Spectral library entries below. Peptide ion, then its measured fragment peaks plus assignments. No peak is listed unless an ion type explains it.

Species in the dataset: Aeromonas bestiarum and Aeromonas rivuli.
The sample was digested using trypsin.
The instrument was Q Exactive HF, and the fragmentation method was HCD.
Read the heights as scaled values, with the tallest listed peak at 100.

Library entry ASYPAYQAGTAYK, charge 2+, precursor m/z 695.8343
129.102	4.5 y1-H2O
130.086	4.9 y1-NH3
131.082	1.6 a2
136.076	100.0 imm Y
141.066	1.1 b2-H2O
141.102	16.2 int(PA-CO)
147.113	6.1 y1
159.077	1.6 b2
169.097	13.9 int(PA)
233.129	2.1 int(YP-CO)
261.124	1.6 int(YP)
292.130	1.6 int(YQ)
304.130	2.7 b3-H2O
310.177	3.0 y2
332.161	3.3 int(YPA)
539.284	2.1 y5
610.319	3.8 y6
721.362	1.4 y7-NH3
738.386	1.0 y7
901.445	3.8 y8
972.489	2.0 y9
1069.534	1.9 y10
Conf.: 99%